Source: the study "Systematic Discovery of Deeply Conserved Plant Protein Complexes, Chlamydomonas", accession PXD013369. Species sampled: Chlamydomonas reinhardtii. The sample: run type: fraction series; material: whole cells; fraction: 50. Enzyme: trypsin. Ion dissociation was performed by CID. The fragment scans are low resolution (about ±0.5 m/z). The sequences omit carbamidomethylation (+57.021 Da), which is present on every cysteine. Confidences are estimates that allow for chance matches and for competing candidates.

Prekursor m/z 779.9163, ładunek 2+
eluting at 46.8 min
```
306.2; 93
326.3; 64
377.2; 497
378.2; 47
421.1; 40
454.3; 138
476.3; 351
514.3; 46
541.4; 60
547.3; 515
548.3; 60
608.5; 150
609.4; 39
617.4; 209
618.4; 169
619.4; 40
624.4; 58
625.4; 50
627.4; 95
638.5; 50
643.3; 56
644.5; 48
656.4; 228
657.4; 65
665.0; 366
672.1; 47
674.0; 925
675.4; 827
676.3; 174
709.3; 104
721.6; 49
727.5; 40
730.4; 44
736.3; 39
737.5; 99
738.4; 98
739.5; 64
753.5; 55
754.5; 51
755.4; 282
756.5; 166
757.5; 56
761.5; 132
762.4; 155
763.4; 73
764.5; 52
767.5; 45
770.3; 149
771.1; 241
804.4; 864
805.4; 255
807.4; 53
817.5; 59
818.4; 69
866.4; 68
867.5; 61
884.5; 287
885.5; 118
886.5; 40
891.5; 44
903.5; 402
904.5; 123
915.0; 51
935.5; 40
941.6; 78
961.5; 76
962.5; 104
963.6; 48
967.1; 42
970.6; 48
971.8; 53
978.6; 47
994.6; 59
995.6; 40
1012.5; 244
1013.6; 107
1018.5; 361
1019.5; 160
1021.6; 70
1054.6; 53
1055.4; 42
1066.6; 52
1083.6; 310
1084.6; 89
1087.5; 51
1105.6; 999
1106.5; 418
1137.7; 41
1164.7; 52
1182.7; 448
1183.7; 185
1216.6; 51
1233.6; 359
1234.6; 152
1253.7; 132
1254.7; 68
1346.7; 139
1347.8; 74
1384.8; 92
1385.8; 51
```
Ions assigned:
- 1105.6: y11
- 674.0: y13++
- 804.4: y8
- 675.4: y7
- 547.3: y5
- 377.2: y3
- 1182.7: b12
- 1106.5: y11 iso1
- 903.5: y9
- 665.0: y13-H2O++
- 1018.5: y10
- 1233.6: y12
- 476.3: y4
- 1083.6: b11
- 884.5: b8
- 755.4: b7
- 805.4: y8 iso1
- 1012.5: b10
- 771.1: p-H2O++
- 656.4: b6
- 617.4: y12++
- 1183.7: b12 iso1
- 676.3: y7 iso1
- 756.5: b7 iso1
- 1019.5: y10 iso1
- 1234.6: y12 iso1
- 608.5: y12-H2O++
- 1346.7: y13
- 454.3: b4
- 1253.7: b13
- 904.5: y9 iso1
- 1013.6: b10 iso1
- 737.5: b7-H2O
- 306.2: y2
- 1384.8: b14
- 1084.6: b11 iso1
- 941.6: b9
- 1347.8: y13 iso1
- 1254.7: b13 iso1
- 866.4: b8-H2O
- 326.3: b3
- 548.3: y5 iso1
- 541.4: b5
- 1066.6: b11-NH3
- 1164.7: b12-H2O
- 1216.6: y12-NH3
- 1087.5: y11-H2O
- 1385.8: b14 iso1
- 638.5: b6-H2O
- 378.2: y3 iso1
- 730.4: y14++
- 727.5: a7
Putative peptide: VLLQSDVEGAAVAMR
Certainty: 99%
Mods: none
Molecular formula: C66H115N19O22S
Calculated mass: 1557.8185 Da
Matched intensity: 80%
Bond coverage: 14 of 14
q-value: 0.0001
Protein match: tRNA (guanine(46)-N(7))-methyltransferase (CHLRE_04g213500v5, A0A2K3DTW5)
Position in protein: 250-264
Species: Chlamydomonas reinhardtii
Residues the ladder does not order: none